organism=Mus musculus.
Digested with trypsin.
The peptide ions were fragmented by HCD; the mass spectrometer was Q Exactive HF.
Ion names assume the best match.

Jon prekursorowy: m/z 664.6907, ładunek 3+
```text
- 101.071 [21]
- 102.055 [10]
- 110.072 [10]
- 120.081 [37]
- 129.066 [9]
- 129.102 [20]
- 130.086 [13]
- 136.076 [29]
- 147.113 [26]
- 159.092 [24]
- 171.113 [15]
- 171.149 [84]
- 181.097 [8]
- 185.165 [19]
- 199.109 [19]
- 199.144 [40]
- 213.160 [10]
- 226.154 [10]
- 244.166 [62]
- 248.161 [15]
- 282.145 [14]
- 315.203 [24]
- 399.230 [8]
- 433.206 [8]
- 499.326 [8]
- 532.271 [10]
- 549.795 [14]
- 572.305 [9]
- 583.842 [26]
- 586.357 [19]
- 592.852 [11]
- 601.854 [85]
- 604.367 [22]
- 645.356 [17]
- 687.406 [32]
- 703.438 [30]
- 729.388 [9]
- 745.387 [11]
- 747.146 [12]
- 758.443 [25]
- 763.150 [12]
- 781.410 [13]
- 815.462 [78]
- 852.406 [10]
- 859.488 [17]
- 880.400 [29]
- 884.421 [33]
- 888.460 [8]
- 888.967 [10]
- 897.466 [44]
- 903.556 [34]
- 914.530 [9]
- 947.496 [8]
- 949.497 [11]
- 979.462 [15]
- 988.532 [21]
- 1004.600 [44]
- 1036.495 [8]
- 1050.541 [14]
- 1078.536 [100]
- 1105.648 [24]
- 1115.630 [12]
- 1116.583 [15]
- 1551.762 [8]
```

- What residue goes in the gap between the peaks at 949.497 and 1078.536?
  Taking the difference yields 129.039, in agreement with glutamate (E), residue mass 129.043.

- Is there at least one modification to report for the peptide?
  No modification to report.

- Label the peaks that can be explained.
  101.071 GA-CO internal, 102.055 imm E, 129.066 GA internal, 129.102 y1-H2O, 130.086 y1-NH3, 136.076 imm Y, 147.113 y1, 171.149 a2, 199.144 b2, 226.154 y2-H2O, 244.166 y2, 315.203 y3, 399.230 y9-H2O++, 499.326 y5, 586.357 y6, 687.406 y7, 758.443 y8, 815.462 y9, 888.460 y18-H2O++, 888.967 y18-H2O++ iso1, 897.466 y18++, 914.530 y10, 949.497 b9, 1050.541 a10, 1078.536 b10

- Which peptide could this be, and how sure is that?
  1) VVYLRCTGGEVGATSALAPK: confident, 99%
Likely interfering peptide: VLQETILVEER (2+), giving 213.160 b2, 433.206 y3, 532.271 y4, 645.356 y5, 859.488 y7, 988.532 y8, 1116.583 y9